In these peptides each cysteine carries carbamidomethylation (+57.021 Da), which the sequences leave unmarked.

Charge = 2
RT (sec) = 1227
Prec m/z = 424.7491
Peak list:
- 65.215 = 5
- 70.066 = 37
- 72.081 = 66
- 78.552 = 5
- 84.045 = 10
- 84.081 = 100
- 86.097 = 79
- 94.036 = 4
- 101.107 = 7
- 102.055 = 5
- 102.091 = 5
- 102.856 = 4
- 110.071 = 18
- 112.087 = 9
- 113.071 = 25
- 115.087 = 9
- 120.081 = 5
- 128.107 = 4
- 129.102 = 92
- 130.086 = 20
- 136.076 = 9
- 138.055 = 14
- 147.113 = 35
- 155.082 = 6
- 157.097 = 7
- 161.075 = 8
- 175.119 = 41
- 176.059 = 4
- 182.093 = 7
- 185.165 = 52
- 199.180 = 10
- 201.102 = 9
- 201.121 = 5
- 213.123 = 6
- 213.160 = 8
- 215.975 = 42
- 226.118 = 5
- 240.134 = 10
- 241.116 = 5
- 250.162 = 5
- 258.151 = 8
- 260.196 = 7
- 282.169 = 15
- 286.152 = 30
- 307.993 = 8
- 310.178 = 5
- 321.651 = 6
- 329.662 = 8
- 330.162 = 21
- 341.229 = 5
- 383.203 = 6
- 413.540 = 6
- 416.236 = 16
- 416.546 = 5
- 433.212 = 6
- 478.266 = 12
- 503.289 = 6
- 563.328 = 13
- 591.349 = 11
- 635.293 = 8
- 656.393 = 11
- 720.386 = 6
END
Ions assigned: 147.113 y1 +K, 260.196 y2 +I, 478.266 y4 +AM[+15.9949], 591.349 y5 +I, 720.386 y6 +E, 129.102 y1-H2O, 130.086 y1-NH3, 656.393 y6-CH4SO, 240.134 b2-H2O, 241.116 b2-NH3, 213.123 b4-NH3++, 286.152 b5-H2O++, 101.107 a1, 416.236 prec-NH3++, 84.045 imm(E-H2O), 84.081 imm(K-NH3), 86.097 imm(L/I), 102.055 imm(E)
Best hit: KEIAM[+15.9949]IK
Match confidence: confident, 99%
Molecular formula: C37H69N9O11S; Monoisotopic mass: 847.4837 Da; Matched intensity: 45%; Bond coverage: 5 of 6; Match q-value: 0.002; Protein match: Acyl-CoA dehydrogenase family member 11 (Acad11, Q80XL6); Protein positions: 704-710

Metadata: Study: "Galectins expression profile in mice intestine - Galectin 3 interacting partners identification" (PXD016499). This sample is of Mus musculus origin. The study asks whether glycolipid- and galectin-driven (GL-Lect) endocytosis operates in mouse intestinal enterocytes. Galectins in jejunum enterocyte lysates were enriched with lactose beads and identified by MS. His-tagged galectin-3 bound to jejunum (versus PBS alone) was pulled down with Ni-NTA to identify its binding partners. Experimental condition: strain: C57BL/6; material: jejunum enterocytes. Digestion of the proteins employed trypsin. Peptides were fragmented with HCD.